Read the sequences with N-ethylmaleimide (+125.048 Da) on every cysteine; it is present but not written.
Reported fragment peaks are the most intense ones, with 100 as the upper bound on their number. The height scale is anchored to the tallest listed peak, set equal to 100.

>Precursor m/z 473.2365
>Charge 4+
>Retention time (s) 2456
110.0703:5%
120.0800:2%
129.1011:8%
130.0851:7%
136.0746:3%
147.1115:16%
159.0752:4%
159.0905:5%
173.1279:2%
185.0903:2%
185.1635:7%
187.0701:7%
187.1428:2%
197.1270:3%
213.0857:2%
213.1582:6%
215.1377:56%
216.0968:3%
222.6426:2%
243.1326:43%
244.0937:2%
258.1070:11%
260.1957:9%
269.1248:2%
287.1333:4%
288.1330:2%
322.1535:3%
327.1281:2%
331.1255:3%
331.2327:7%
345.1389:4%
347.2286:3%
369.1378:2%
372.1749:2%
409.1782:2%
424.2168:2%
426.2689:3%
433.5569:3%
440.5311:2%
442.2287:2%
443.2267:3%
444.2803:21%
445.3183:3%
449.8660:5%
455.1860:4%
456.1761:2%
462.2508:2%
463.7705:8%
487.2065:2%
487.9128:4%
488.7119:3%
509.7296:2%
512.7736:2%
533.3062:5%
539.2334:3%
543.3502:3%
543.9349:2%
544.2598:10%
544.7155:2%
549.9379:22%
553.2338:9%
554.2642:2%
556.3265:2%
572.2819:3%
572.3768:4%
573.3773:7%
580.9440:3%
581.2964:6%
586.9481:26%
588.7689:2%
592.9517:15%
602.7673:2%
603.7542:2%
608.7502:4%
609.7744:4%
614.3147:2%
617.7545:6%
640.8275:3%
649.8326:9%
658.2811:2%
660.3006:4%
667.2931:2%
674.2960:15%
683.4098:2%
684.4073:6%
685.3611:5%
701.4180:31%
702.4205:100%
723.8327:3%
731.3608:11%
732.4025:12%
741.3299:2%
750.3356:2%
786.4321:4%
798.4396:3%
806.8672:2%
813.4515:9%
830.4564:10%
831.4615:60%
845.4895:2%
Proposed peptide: LEWYHHTHNEVPSLK - firm
PTMs: none | Theoretical neutral mass: 1888.9220 Da | Precursor error: -2.7 ppm | Intensity explained: 39% | Bond coverage: 14 of 14 | Measured neutral mass: 1888.917 Da | Order not shown by the fragments: none
Ion assignments: 147.1115 [y1] | 260.1957 [y2] | 347.2286 [y3] | 444.2803 [y4] | 222.6426 [y4²⁺] | 543.3502 [y5] | 786.4321 [y7] | 462.2508 [y8²⁺] | 512.7736 [y9²⁺] | 581.2964 [y10²⁺] | 649.8326 [y11²⁺] | 433.5569 [y11³⁺] | 731.3608 [y12²⁺] | 487.9128 [y12³⁺] | 549.9379 [y13³⁺] | 592.9517 [y14³⁺] | 243.1326 [b2] | 609.7744 [b9²⁺] | 674.2960 [b10²⁺] | 449.8660 [b10³⁺] | 723.8327 [b11²⁺] | 129.1011 [y1-H2O] | 130.0851 [y1-NH3] | 426.2689 [y4-H2O] | 640.8275 [y11-H2O²⁺] | 806.8672 [b13-H2O²⁺] | 215.1377 [a2] | 487.2065 [internal WYH] | 539.2334 [internal YHHT] | 110.0703 [imm. H] | 136.0746 [imm. Y] | 159.0905 [imm. W]

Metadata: The study covers Yarrowia lipolytica and Rhodotorula toruloides. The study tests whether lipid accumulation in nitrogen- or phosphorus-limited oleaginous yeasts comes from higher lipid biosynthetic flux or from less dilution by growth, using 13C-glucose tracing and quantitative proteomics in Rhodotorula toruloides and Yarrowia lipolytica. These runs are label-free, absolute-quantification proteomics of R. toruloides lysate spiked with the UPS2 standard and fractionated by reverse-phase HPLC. Conditions of this sample: strain: IFO0880; material: cells; method: label-free data-dependent acquisition, Orbitrap Fusion Lumos. Peptides were generated by digestion with trypsin. How were the ions fragmented? By HCD.